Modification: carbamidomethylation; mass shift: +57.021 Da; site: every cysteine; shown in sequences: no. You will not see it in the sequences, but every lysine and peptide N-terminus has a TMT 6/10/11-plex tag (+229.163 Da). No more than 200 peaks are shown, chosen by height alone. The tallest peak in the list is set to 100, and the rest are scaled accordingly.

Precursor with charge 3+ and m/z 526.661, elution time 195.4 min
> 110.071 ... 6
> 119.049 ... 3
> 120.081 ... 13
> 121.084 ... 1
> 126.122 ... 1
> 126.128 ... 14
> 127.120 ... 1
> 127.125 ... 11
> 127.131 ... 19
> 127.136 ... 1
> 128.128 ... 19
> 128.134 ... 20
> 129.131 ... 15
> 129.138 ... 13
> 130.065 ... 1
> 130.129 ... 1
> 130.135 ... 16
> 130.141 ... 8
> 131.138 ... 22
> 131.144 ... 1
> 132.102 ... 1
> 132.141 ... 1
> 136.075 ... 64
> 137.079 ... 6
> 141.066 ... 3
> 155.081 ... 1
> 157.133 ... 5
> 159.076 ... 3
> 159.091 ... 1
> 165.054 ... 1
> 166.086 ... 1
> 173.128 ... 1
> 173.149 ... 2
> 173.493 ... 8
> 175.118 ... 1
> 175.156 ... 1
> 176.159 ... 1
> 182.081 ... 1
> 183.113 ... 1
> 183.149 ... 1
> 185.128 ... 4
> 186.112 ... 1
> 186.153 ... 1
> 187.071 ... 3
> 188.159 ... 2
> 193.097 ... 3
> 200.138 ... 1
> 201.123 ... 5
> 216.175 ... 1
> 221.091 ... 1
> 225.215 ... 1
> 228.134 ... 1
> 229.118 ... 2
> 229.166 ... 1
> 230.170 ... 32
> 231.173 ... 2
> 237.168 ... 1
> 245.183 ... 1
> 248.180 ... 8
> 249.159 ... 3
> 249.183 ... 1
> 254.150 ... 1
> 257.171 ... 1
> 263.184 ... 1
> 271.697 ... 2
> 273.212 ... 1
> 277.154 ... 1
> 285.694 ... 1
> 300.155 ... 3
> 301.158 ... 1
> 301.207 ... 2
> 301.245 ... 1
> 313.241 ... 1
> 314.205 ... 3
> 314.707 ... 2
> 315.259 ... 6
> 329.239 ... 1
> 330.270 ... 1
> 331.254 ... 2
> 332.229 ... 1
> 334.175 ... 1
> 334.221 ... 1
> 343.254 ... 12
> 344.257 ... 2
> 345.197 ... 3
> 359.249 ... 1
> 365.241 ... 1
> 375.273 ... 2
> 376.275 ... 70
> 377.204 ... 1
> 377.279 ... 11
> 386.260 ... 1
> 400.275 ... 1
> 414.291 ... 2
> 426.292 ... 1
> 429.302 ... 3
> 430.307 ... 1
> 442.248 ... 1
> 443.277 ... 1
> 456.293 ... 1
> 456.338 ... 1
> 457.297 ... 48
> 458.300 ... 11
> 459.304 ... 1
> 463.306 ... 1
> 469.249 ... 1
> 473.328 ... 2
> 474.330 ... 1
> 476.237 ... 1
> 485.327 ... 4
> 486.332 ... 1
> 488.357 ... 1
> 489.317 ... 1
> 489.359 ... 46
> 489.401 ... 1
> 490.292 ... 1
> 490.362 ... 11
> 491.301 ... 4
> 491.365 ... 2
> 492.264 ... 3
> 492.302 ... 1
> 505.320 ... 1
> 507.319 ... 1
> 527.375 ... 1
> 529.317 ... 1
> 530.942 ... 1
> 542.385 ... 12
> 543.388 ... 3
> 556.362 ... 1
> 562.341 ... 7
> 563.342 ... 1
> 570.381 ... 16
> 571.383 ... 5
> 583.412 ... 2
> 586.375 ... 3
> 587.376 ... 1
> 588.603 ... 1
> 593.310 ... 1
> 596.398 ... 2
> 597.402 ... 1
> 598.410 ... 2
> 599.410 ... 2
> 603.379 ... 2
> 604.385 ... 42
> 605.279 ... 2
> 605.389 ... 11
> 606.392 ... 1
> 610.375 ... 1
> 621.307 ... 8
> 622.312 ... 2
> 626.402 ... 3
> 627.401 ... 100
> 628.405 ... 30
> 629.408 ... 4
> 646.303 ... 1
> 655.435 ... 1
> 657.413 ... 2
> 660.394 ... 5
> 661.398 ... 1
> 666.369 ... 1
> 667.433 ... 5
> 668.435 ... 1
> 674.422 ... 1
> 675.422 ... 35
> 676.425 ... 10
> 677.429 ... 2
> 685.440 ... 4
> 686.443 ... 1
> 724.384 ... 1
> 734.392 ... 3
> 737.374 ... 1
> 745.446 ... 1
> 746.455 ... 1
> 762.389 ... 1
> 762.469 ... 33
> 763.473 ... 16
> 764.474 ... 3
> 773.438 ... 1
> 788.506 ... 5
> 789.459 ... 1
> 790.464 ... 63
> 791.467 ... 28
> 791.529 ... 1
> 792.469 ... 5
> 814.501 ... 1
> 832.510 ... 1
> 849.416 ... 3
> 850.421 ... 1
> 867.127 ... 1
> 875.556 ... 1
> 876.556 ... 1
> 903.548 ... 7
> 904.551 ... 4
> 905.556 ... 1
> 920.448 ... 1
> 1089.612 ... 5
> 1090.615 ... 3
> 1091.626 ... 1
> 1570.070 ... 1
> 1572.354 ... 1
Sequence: LNIGYLADLK
Posterior probability: 99%
Other candidates: none close
PTMs: only the fixed ones
Chemical formula: C68[13C]8H126N14[15N]2O19
Calculated monoisotopic mass: 1576.9594 Da
Matched intensity: 83%
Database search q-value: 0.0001
Stretches of unproven order: none
What each peak is: y1 = 376.275, y2 = 489.359, y2^2 = 245.183, y3 = 604.385, y4 = 675.422, y5 = 788.506, b1 = 343.254, b2 = 457.297, b3 = 570.381, b4 = 627.401, b5 = 790.464, b6 = 903.548, b8 = 1089.612, y1-NH3 = 359.249, y3-H2O = 586.375, y4-H2O = 657.413, b4-NH3 = 610.375, b5-NH3 = 773.438, a1 = 315.259, a2 = 429.302, a3 = 542.385, a4 = 599.410, a5 = 762.469, a6 = 875.556, int LA-CO = 157.133, int AD-CO = 159.076, int LA = 185.128, int AD = 187.071, int GY-CO = 193.097, int NI-CO = 200.138, int DL-CO = 201.123, int GY = 221.091, int NI = 228.134, int DL = 229.118, int YL-CO = 249.159, int YL = 277.154, int LAD = 300.155, int IGY = 334.175, immonium Y = 136.075, intact tag = 230.170, tag reporter = 126.122, tag reporter = 126.128, tag reporter = 127.120, tag reporter = 127.125, tag reporter = 127.131, tag reporter = 127.136, tag reporter = 128.128, tag reporter = 128.134, tag reporter = 129.131, tag reporter = 129.138, tag reporter = 130.129, tag reporter = 130.135, tag reporter = 130.141, tag reporter = 131.138, tag reporter = 131.144, tag reporter isotope = 132.141, immonium Y isotope = 137.079, intact tag isotope = 231.173, int LAD isotope = 301.158, b1 isotope = 344.257, y1 isotope = 377.279, a2 isotope = 430.307, b2 isotope = 458.300, b2 2nd isotope = 459.304, y2 isotope = 490.362, y2 2nd isotope = 491.365, a3 isotope = 543.388, b3 isotope = 571.383, y3-H2O isotope = 587.376, y3 isotope = 605.389, y3 2nd isotope = 606.392, b4 isotope = 628.405, b4 2nd isotope = 629.408, y4 isotope = 676.425, y4 2nd isotope = 677.429, a5 isotope = 763.473, a5 2nd isotope = 764.474, b5 isotope = 791.467, b5 2nd isotope = 792.469, a6 isotope = 876.556, b6 isotope = 904.551, b6 2nd isotope = 905.556, b8 isotope = 1090.615, b8 2nd isotope = 1091.626

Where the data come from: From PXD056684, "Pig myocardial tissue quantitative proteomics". Organism: Sus scrofa domesticus. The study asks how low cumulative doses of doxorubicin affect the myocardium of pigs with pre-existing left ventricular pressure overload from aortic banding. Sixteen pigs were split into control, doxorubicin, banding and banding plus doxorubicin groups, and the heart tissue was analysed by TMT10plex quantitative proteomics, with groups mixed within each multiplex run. Sample conditions: strain: Large White; material: myocardial tissue. Enzyme used for proteolysis: trypsin. These are HCD spectra acquired on Orbitrap Fusion.